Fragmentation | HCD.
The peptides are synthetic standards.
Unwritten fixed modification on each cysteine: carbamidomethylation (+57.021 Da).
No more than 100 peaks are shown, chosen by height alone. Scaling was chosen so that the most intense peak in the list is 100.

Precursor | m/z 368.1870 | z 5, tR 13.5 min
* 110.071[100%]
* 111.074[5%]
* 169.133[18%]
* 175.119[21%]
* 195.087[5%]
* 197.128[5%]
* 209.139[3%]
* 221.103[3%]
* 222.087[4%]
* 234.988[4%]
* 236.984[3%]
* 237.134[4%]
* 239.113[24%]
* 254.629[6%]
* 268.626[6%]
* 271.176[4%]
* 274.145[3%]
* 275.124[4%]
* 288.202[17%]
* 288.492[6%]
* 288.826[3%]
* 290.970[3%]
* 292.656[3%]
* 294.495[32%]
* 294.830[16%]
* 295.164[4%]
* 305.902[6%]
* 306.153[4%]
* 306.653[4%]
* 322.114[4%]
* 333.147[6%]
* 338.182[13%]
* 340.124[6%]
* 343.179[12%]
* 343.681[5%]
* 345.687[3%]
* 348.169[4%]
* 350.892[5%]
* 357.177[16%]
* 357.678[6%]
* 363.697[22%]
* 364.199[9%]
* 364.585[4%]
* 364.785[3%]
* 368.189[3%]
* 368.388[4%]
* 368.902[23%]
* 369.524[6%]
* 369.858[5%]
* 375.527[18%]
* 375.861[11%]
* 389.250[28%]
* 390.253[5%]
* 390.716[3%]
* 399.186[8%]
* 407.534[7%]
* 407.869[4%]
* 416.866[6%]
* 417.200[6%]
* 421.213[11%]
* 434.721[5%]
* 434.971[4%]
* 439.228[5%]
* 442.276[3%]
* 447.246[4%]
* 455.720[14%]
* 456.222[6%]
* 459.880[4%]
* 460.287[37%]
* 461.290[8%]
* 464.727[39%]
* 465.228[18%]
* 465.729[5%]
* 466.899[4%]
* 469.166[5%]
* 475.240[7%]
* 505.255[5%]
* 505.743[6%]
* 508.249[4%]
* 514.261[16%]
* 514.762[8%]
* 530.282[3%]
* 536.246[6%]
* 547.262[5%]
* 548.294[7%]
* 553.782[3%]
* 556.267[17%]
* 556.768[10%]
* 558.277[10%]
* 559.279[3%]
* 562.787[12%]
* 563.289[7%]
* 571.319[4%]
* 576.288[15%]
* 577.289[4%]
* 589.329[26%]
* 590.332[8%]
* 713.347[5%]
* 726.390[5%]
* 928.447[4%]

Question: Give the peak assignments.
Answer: 110.071 -> imm H, 464.727 -> y8^2, 460.287 -> y4, 389.250 -> y3, 589.329 -> y5, 239.113 -> b2, 363.697 -> y6^2, 175.119 -> y1, 465.228 -> y8^2 iso1, 169.133 -> int PV-CO, 375.527 -> y10^3, 556.267 -> b10^2, 288.202 -> y2, 357.177 -> b6^2, 514.261 -> y9^2, 576.288 -> b5, 455.720 -> y8-H2O^2, 338.182 -> b3, 562.787 -> y10^2, 343.179 -> y9^3, 421.213 -> y7^2, 375.861 -> y10^3 iso1, 558.277 -> b5-H2O, 556.768 -> b10^2 iso1, 364.199 -> y6^2 iso1, 590.332 -> y5 iso1, 399.186 -> int PVSD, 461.290 -> y4 iso1, 514.762 -> y9^2 iso1, 475.240 -> int HVTH, 563.289 -> y10^2 iso1, 548.294 -> a5, 456.222 -> y8-H2O^2 iso1, 505.743 -> y9-NH3^2, 536.246 -> int PVSDH, 357.678 -> b6^2 iso1, 340.124 -> int SDH, 416.866 -> b11^3, 417.200 -> b11^3 iso1, 390.253 -> y3 iso1, 469.166 -> int SDHE, 713.347 -> b6, 547.262 -> b10-H2O^2, 439.228 -> b4, 197.128 -> int PV, 111.074 -> imm H iso1, 505.255 -> y9-H2O^2, 465.729 -> y8^2 iso2, 726.390 -> y6, 322.114 -> int SDH-H2O, 571.319 -> y5-H2O, 577.289 -> b5 iso1, 928.447 -> y8, 364.585 -> prec-H2O^5, 466.899 -> y12^3, 271.176 -> y2-NH3, 275.124 -> int HH, 368.388 -> prec^5 iso1, 459.880 -> b12^3, 237.134 -> int HV, 348.169 -> b6-H2O^2, 553.782 -> y10-H2O^2, 221.103 -> b2-H2O, 442.276 -> y4-H2O, 559.279 -> b5-H2O iso1, 364.785 -> prec-NH3^5, 368.189 -> prec^5, 209.139 -> int HV-CO

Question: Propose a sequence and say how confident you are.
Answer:
1. THVTHHPVSDHEATLR - very strong

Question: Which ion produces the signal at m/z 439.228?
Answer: m/z 439.228 is due to b4, that is, the first 4 residues (THVT), charge 1+.

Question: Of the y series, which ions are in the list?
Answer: y1, y2, y3, y4, y5, y6, y7, y8, y9, y10 and y12.

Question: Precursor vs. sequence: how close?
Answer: The calculated m/z comes out at 368.1878, for an error of -2.2 ppm.